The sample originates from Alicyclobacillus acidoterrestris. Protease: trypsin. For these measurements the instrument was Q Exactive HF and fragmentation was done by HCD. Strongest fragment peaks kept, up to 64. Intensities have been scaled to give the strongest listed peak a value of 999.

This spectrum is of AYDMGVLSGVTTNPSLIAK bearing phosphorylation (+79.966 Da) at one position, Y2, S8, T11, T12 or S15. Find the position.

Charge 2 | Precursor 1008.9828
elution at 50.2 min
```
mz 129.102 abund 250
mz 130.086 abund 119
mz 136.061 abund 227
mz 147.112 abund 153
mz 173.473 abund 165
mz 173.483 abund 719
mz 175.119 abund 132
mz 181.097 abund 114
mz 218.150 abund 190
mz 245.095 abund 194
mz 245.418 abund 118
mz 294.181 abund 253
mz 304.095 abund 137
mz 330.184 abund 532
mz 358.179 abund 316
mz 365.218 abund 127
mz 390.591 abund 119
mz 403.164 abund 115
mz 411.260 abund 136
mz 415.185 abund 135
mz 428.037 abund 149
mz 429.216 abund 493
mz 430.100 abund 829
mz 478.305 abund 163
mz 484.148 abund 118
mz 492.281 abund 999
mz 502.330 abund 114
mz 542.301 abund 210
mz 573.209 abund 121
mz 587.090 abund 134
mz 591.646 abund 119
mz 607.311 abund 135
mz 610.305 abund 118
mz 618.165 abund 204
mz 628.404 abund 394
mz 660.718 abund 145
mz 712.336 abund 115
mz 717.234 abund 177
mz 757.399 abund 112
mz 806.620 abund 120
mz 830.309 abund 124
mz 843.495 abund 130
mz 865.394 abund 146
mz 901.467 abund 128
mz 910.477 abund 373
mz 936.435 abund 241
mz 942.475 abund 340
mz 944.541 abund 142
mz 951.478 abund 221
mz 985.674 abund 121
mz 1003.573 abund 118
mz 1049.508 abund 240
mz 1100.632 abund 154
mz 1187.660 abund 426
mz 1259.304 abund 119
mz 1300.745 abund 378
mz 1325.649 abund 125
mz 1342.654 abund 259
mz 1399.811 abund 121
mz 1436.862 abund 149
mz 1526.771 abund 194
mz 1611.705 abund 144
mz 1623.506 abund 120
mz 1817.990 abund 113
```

When tested against b3 at 430.100, y12 at 1187.660 and y13 at 1300.745, the placement at Y2 holds and the placement at S8 does not. For b3 at 430.100, y12 at 1187.660 and y13 at 1300.745, Y2 gives a match and placement on T11 gives none. Placement on Y2 fits b3 at 430.100, y12 at 1187.660 and y13 at 1300.745; placement on T12 does not. Answer: Y2 (AY(ph)DMGVLSGVTTNPSLIAK).

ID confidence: fairly high, 90%
Annotation:
- 129.102: y1-18
- 130.086: y1-17
- 147.112: y1
- 218.150: y2
- 304.095: internal DMG
- 403.164: internal DMGV
- 411.260: internal PSLI
- 430.100: b3
- 542.301: y11-17(2+)
- 618.165: b5
- 628.404: y6
- 717.234: b6
- 830.309: b7
- 843.495: y8
- 944.541: y9
- 1100.632: y11
- 1187.660: y12
- 1300.745: y13
- 1399.811: y14